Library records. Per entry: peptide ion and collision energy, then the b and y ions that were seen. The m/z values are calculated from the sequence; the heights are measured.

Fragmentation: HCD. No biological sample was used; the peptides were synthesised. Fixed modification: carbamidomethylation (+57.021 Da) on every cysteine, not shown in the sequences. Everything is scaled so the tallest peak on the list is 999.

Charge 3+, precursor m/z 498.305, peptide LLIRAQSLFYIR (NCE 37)
175.119 <292> <y1>, 227.175 <110> <b2>, 248.684 <4> <b4^2+>, 288.203 <94> <y2>, 299.671 <7> <y4^2+>, 340.259 <3> <b3>, 348.232 <4> <b6^2+>, 391.748 <5> <b7^2+>
451.266 <217> <y3>, 496.361 <31> <b4>, 567.398 <16> <b5>, 577.327 <96> <y9^2+>, 598.335 <430> <y4>, 633.870 <999> <y10^2+>, 690.411 <581> <y11^2+>, 695.456 <51> <b6>
711.419 <71> <y5>, 782.488 <167> <b7>, 798.451 <122> <y6>, 895.572 <31> <b8>, 926.509 <44> <y7>, 997.547 <141> <y8>, 1042.641 <8> <b9>, 1205.704 <9> <b10>

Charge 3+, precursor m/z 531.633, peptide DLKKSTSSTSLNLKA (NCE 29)
218.150 <701> <y2>, 229.118 <376> <b2>, 279.684 <56> <y5^2+>, 323.200 <142> <y6^2+>, 331.234 <180> <y3>, 337.198 <47> <b6^2+>, 357.213 <32> <b3>, 373.724 <145> <y7^2+>
380.714 <57> <b7^2+>, 417.240 <83> <y8^2+>, 424.230 <66> <b8^2+>, 445.277 <552> <y4>, 460.756 <210> <y9^2+>, 474.753 <105> <b9^2+>, 485.308 <55> <b4>, 511.280 <124> <y10^2+>
518.269 <239> <b10^2+>, 558.361 <497> <y5>, 572.340 <65> <b5>, 574.812 <261> <b11^2+>, 618.843 <211> <y12^2+>, 631.833 <999> <b12^2+>, 645.393 <981> <y6>, 673.388 <83> <b6>
682.891 <663> <y13^2+>, 688.375 <616> <b13^2+>, 739.433 <27> <y14^2+>, 746.441 <452> <y7>, 752.422 <47> <b14^2+>, 760.420 <107> <b7>, 833.473 <300> <y8>, 847.452 <88> <b8>
920.505 <126> <y9>, 948.500 <40> <b9>, 1035.532 <50> <b10>, 1148.616 <49> <b11>, 1262.659 <44> <b12>

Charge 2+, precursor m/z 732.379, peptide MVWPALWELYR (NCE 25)
175.119 <32> <y1>, 231.116 <232> <b2>, 338.182 <21> <y2>, 417.195 <188> <b3>, 451.266 <32> <y3>, 514.248 <21> <b4>, 524.285 <307> <y8^2+>, 580.309 <64> <y4>
617.324 <920> <y9^2+>, 698.369 <27> <b6>, 766.388 <91> <y5>, 879.472 <61> <y6>, 950.509 <82> <y7>, 1047.562 <999> <y8>, 1233.641 <169> <y9>, 1332.710 <16> <y10>

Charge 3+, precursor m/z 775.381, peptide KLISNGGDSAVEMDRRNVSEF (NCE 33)
166.086 <67> <y1>, 242.186 <148> <b2>, 355.270 <144> <b3>, 454.241 <233> <y7^2+>, 577.275 <97> <y9^2+>, 691.330 <23> <y11^2+>, 726.849 <26> <y12^2+>, 751.373 <30> <y6>
770.365 <619> <y13^2+>, 827.878 <32> <y14^2+>, 856.389 <77> <y15^2+>, 865.436 <26> <b16^2+>, 884.900 <282> <y16^2+>, 907.474 <225> <y7>, 941.921 <262> <y17^2+>, 985.437 <999> <y18^2+>
1041.979 <999> <y19^2+>, 1098.521 <458> <y20^2+>

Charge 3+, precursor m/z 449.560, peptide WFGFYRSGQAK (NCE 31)
147.113 <230> <y1>, 218.150 <148> <y2>, 323.685 <24> <y6^2+>, 334.155 <24> <b2>, 346.208 <7> <y3>, 403.230 <24> <y4>, 405.217 <128> <y7^2+>, 472.724 <5> <b7^2+>
478.751 <181> <y8^2+>, 490.262 <57> <y5>, 501.235 <13> <b8^2+>, 507.262 <875> <y9^2+>, 580.796 <999> <y10^2+>, 600.783 <73> <b10^2+>, 646.363 <29> <y6>, 809.426 <56> <y7>
944.441 <30> <b7>, 956.495 <25> <y8>, 1013.516 <40> <y9>

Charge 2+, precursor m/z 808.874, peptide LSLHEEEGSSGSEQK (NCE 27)
147.113 <84> <y1>, 201.123 <23> <b2>, 275.171 <134> <y2>, 451.266 <271> <b4>, 491.246 <21> <y4>, 548.267 <102> <y5>, 580.309 <244> <b5>, 635.299 <92> <y6>
652.273 <999> <y12^2+>, 708.815 <502> <y13^2+>, 709.352 <259> <b6>, 722.332 <35> <y7>, 735.821 <25> <b14^2+>, 752.332 <309> <y14^2+>, 779.353 <230> <y8>, 838.394 <173> <b7>
895.416 <36> <b8>, 908.396 <198> <y9>, 982.448 <61> <b9>, 1037.438 <387> <y10>, 1166.481 <460> <y11>, 1213.533 <31> <b12>, 1303.540 <152> <y12>, 1342.576 <145> <b13>
1470.634 <68> <b14>

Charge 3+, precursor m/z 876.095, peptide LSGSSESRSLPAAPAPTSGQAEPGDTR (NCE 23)
201.123 <23> <b2>, 273.138 <11> <y5^2+>, 276.167 <104> <y2>, 437.207 <12> <y8^2+>, 448.215 <10> <y4>, 502.754 <41> <b10^2+>, 509.233 <8> <y10^2+>, 545.268 <424> <y5>
551.280 <36> <b11^2+>, 586.799 <133> <b12^2+>, 608.284 <999> <y12^2+>, 622.318 <335> <b13^2+>, 643.802 <28> <y13^2+>, 670.844 <153> <b14^2+>, 674.310 <101> <y6>, 692.329 <923> <y14^2+>
706.362 <295> <b15^2+>, 727.847 <165> <y15^2+>, 745.348 <126> <y7>, 754.889 <25> <b16^2+>, 804.385 <27> <b8>, 805.413 <28> <b17^2+>, 811.892 <262> <y17^2+>, 848.929 <15> <b18^2+>
868.434 <20> <y18^2+>, 873.406 <54> <y8>, 891.417 <28> <b9>, 930.428 <136> <y9>, 941.469 <29> <b20^2+>, 976.987 <60> <b21^2+>, 1004.501 <375> <b10>, 1017.460 <99> <y10>
1033.517 <24> <y21^2+>, 1041.509 <90> <b22^2+>, 1118.507 <44> <y11>, 1141.554 <9> <y23^2+>, 1172.591 <99> <b12>, 1213.581 <33> <y25^2+>, 1215.560 <460> <y12>, 1243.628 <563> <b13>
1257.097 <13> <y26^2+>, 1286.597 <54> <y13>, 1383.650 <253> <y14>, 1411.718 <288> <b15>, 1454.687 <12> <y15>